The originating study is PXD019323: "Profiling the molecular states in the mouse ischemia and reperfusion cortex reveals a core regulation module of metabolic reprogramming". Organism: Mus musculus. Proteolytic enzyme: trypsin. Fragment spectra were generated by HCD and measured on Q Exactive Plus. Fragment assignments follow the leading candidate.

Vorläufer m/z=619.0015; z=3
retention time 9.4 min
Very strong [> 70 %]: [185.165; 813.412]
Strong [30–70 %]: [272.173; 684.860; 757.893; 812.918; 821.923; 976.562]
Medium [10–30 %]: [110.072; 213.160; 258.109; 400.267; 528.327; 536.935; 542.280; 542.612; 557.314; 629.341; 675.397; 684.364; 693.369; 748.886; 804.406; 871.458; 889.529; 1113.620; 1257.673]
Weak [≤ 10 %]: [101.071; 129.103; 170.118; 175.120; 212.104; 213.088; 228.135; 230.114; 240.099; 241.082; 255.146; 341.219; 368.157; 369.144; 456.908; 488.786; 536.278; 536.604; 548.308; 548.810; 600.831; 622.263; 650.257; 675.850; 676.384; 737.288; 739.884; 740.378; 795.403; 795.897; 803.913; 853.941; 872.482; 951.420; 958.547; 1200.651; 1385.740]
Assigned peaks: 185.165 -> a2, 813.412 -> y13-NH3²⁺, 976.562 -> y7, 684.860 -> y11-NH3²⁺, 812.918 -> y13-H2O²⁺, 821.923 -> y13²⁺, 272.173 -> y2, 757.893 -> y12²⁺, 675.397 -> y5, 629.341 -> y10²⁺, 748.886 -> y12-H2O²⁺, 213.160 -> b2, 889.529 -> y6, 684.364 -> y11-H2O²⁺, 557.314 -> y8²⁺, 528.327 -> y4, 400.267 -> y3, 871.458 -> y14²⁺, 1257.673 -> y10, 693.369 -> y11²⁺, 110.072 -> imm H, 1113.620 -> y8, 258.109 -> internal QE, 600.831 -> y9²⁺, 240.099 -> internal QE-H2O, 228.135 -> internal VQ, 101.071 -> imm Q, 175.120 -> y1, 1200.651 -> y9, 341.219 -> b3, 230.114 -> internal QE-CO, 488.786 -> y7²⁺, 1385.740 -> y11, 255.146 -> y2-NH3, 548.810 -> y8-H2O²⁺ 13C, 958.547 -> y7-H2O, 548.308 -> y8-H2O²⁺
Rank 1: LVQEQGSHSK[hydroxyisobutyryl]FQKPR [90%]
PTMs: hydroxyisobutyrylation on K10
Molecular formula: C81H131N25O25
Calculated monoisotopic mass: 1853.9748 Da
Intensity explained: 79%
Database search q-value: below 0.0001
Source protein: Myosin-10 (Myh10, Q61879)
Organism: Mus musculus
Neutral mass: 1853.983 Da